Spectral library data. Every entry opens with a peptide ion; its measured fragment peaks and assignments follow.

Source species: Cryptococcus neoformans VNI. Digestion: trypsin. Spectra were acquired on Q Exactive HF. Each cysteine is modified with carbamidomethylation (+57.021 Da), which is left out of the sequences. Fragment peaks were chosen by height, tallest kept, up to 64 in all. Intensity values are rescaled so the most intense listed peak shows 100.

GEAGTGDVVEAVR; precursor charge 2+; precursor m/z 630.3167
- mz=72.082 | abundance=25 | label=Imm-V
- mz=74.061 | abundance=5 | label=Imm-T
- mz=86.097 | abundance=15
- mz=120.081 | abundance=3
- mz=129.103 | abundance=3
- mz=133.043 | abundance=4
- mz=141.066 | abundance=7
- mz=159.077 | abundance=32 | label=a2
- mz=162.022 | abundance=4
- mz=175.120 | abundance=20 | label=y1
- mz=179.049 | abundance=59
- mz=187.072 | abundance=79 | label=b2
- mz=187.145 | abundance=3
- mz=199.181 | abundance=9
- mz=201.088 | abundance=3 | label=internal EA
- mz=212.103 | abundance=4
- mz=213.087 | abundance=4
- mz=213.952 | abundance=25
- mz=215.140 | abundance=8
- mz=227.176 | abundance=5
- mz=230.114 | abundance=10 | label=a3
- mz=231.098 | abundance=5
- mz=244.094 | abundance=4
- mz=248.071 | abundance=6
- mz=258.109 | abundance=25 | label=b3
- mz=266.081 | abundance=100
- mz=269.125 | abundance=5
- mz=270.109 | abundance=3
- mz=274.188 | abundance=7 | label=y2
- mz=280.167 | abundance=3
- mz=287.136 | abundance=5 | label=a4
- mz=298.177 | abundance=7
- mz=314.134 | abundance=3
- mz=315.131 | abundance=7 | label=b4
- mz=345.225 | abundance=13 | label=y3
- mz=365.149 | abundance=8
- mz=370.173 | abundance=3
- mz=380.158 | abundance=5
- mz=384.152 | abundance=5
- mz=388.181 | abundance=6 | label=a5
- mz=398.168 | abundance=11 | label=b5-H2O
- mz=402.163 | abundance=5
- mz=408.216 | abundance=10
- mz=409.209 | abundance=3
- mz=416.178 | abundance=12 | label=b5
- mz=417.235 | abundance=3
- mz=427.220 | abundance=6
- mz=445.231 | abundance=3
- mz=455.189 | abundance=4 | label=b6-H2O
- mz=474.268 | abundance=21 | label=y4
- mz=483.220 | abundance=4
- mz=492.759 | abundance=7 | label=y10-H2O++
- mz=528.278 | abundance=18 | label=y11-H2O++
- mz=537.284 | abundance=6 | label=y11++
- mz=573.337 | abundance=35 | label=y5
- mz=612.308 | abundance=6
- mz=621.312 | abundance=15 | label=precursor-H2O++
- mz=672.405 | abundance=13 | label=y6
- mz=696.262 | abundance=4
- mz=787.433 | abundance=6 | label=y7
- mz=795.327 | abundance=4
- mz=815.425 | abundance=9
- mz=844.455 | abundance=13 | label=y8
- mz=894.395 | abundance=3
Estimated confidence: firm, 99%